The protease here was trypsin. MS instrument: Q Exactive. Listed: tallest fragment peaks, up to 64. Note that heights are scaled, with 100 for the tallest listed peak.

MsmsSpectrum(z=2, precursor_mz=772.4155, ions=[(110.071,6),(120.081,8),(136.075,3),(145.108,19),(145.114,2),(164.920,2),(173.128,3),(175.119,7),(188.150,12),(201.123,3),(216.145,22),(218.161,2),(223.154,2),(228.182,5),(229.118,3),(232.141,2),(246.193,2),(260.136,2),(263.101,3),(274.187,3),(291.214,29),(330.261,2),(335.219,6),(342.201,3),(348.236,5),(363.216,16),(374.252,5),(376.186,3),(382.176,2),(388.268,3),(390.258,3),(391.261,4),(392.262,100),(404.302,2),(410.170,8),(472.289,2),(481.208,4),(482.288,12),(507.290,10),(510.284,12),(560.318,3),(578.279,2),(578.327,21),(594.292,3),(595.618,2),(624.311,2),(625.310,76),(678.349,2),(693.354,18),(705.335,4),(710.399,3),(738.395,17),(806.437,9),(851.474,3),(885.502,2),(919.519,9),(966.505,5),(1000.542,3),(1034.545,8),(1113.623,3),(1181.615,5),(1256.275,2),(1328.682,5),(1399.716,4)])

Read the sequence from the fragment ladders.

From precursor m/z 772.4155 and charge 2+, the neutral mass comes to 1542.816 Da.

y ladder as read from the C-terminus, with water plus a proton (19.018) as the base:
y1 291.214: +272.196 = K(+144.10)
y2 392.262: +101.048 = T
y3 507.290: +115.028 = D
y4 578.327: +71.037 = A
y5 693.354: +115.027 = D
y6 806.437: +113.083 = L/I
y7 919.519: +113.082 = L/I
y8 1034.545: +115.026 = D
y9 1181.615: +147.070 = F
y10 1328.682: +147.067 = F
Spacing between the final y ion and MH+: 215.14 = A with the terminal +144.10

The b-ion series, read from the N-terminus, with a start of 1.007 (one proton):
b1 216.145: +215.138 = A with the terminal +144.10
b2 363.216: +147.071 = F
b3 510.284: +147.068 = F
b4 625.310: +115.026 = D
b5 738.395: +113.085 = L/I
b6 851.474: +113.079 = L/I
b7 966.505: +115.031 = D

Match = (+144.10)-AFFDLIDADTK(+144.10), mass (calc.) = 1542.817 Da. Note that the steps do not separate L from I.

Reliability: 99%
Peak assignments: immonium F (120.081); intact tag (145.108); a1 (188.150); internal DL-CO (201.123); b1 (216.145); internal DL (229.118); internal FD (263.101); y1-NH3 (274.187); y1 (291.214); a2 (335.219); internal DLI (342.201); b2 (363.216); y2-H2O (374.252); internal FDL (376.186); y2 (392.262); internal FFD (410.170); a3 (482.288); y3 (507.290); b3 (510.284); y4-H2O (560.318); y4 (578.327); b4 (625.310); y5 (693.354); a5 (710.399); b5 (738.395); y6 (806.437); b6 (851.474); y7 (919.519); b7 (966.505); y8 (1034.545); y9 (1181.615); y10 (1328.682)